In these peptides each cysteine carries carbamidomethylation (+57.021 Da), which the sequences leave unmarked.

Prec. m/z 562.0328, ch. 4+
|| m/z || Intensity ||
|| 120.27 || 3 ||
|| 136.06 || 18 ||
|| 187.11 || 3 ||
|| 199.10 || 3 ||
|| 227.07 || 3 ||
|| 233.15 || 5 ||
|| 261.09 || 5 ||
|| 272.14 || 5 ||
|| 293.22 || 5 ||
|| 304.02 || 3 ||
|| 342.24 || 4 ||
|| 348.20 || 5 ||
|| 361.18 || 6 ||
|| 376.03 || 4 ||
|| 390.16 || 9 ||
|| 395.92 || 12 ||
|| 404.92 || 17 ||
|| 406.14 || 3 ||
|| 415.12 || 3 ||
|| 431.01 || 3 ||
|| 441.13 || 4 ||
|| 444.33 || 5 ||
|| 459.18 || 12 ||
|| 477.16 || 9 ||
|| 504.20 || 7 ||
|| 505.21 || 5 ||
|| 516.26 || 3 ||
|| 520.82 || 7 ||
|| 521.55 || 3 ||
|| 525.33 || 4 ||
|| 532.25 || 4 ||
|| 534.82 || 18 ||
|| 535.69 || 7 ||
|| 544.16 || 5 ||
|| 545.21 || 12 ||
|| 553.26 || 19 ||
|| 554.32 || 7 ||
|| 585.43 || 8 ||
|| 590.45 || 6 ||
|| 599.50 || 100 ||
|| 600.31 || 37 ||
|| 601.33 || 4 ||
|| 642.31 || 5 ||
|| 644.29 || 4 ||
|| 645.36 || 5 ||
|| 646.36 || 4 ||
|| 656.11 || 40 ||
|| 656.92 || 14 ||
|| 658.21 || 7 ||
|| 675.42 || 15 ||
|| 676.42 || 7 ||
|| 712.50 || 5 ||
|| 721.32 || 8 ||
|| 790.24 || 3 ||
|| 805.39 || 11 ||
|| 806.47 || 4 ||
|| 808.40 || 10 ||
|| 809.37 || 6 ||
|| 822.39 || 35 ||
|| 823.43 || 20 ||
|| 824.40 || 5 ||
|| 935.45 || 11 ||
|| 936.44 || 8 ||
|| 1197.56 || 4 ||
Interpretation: RDSGHPASPYEIIFLRDSQG
Conf.: very strong, 99%
Modified residues: none | Elemental formula: C98H149N29O32 | Theoretical neutral mass: 2244.0923 Da | Share of listed intensity explained: 65% | Bond coverage: 9 of 19 | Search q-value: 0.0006 | Precursor neutral mass: 2244.102 Da
Peaks accounted for:
| m/z | ion |
|---|---|
| 136.06 | Imm-Y |
| 187.11 | y2-NH3 |
| 272.14 | b2 |
| 342.24 | b3-NH3 |
| 361.18 | b7(2+) |
| 395.92 | b8-H2O(2+) |
| 404.92 | b8(2+) |
| 534.82 | b10(2+) |
| 544.16 | y5-H2O |
| 545.21 | y5-NH3 |
| 553.26 | b5 |
| 554.32 | b5 M+1 |
| 599.50 | b11(2+) |
| 656.11 | b12(2+) |
| 675.42 | y6 |
| 676.42 | y6 M+1 |
| 712.50 | b13(2+) |
| 721.32 | b7 |
| 805.39 | y7-NH3 |
| 806.47 | y7-NH3 M+1 |
| 808.40 | b8 |
| 809.37 | b8 M+1 |
| 822.39 | y7 |
| 823.43 | y7 M+1 |
| 935.45 | y8 |
| 936.44 | y8 M+1 |
| 1197.56 | b11 |

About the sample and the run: Species sampled: Sus scrofa domesticus. Extracellular vesicles isolated by differential ultracentrifugation and 0.22 µm filtration; lysed in 8 M urea, trypsin digested; nano-LC C18 75 min gradient on UltiMate 3000 coupled to Orbitrap Fusion Lumos, positive mode, data-dependent acquisition. The protease used was trypsin. Method used for fragmentation: HCD. Fragment tolerance: 0.5 m/z.